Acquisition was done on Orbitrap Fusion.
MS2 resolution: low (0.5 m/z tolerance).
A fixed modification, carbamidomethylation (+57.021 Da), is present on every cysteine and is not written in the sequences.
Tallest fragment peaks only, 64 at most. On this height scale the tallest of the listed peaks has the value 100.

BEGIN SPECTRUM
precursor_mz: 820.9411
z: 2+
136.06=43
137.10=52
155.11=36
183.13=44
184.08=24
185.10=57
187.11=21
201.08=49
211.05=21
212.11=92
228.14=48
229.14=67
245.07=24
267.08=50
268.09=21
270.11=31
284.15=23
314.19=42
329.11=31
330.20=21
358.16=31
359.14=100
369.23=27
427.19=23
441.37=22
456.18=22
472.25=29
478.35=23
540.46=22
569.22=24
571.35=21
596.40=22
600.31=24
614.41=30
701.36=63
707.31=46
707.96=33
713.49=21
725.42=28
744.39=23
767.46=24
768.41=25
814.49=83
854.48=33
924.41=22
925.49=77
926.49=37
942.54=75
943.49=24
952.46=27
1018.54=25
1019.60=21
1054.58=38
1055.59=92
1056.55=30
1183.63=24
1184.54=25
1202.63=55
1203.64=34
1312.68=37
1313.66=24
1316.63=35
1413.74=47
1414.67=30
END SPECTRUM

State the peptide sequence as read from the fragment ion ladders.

The precursor ion at m/z 820.9411 carries charge 2+, so its neutral mass is 1639.868 Da.

y ladder as read from the C-terminus, with water plus a proton (19.018) as the base:
y(n) 155.11: +136.09 = a stretch of undetermined residues
y(n) 270.11: +115.00 = D
y(n) 369.23: +99.12 = V
y(n) 456.18: +86.95 = S
y(n) 614.41: +158.23 = a mass that would fit A + S, or G + T
y(n) 701.36: +86.95 = S
y(n) 814.49: +113.13 = L/I
y(n) 942.54: +128.05 = K/Q
y(n) 1055.59: +113.05 = L/I
y(n) 1202.63: +147.04 = F
y(n) 1316.63: +114.00 = N
y(n) 1413.74: +97.11 = P
Gap between the last y ion and the whole peptide (MH+): 227.13 = a mass that would fit A + R, or K/Q + V, or L/I + N

Putting the steps together: {227.13}PNFL(K/Q)LS{158.23}SVD{136.09}. This is not a full sequence. Leu and Ile weigh the same, so both are written L.

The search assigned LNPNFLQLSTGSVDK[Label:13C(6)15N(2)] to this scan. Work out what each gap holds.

The gap of 227.13 is LN, calculated 227.127.
The gap of 158.23 is TG, calculated 158.069.
The gap of 136.09 is K[Label:13C(6)15N(2)], calculated 136.109.
The whole peptide comes to 1639.866 Da, against 1639.868 measured.

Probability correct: 99%
Matched peaks: 155.11 [y1], 270.11 [y2], 369.23 [y3], 456.18 [y4], 614.41 [y6], 701.36 [y7], 814.49 [y8], 942.54 [y9], 472.25 [y9^2+], 1055.59 [y10], 1202.63 [y11], 1316.63 [y12], 1413.74 [y13], 707.31 [y13^2+], 228.14 [b2], 137.10 [y1-H2O], 596.40 [y6-H2O], 924.41 [y9-H2O], 211.05 [b2-NH3], 569.22 [b5-NH3], 943.49 [y9 isotope], 1056.55 [y10 isotope], 1203.64 [y11 isotope], 1414.67 [y13 isotope]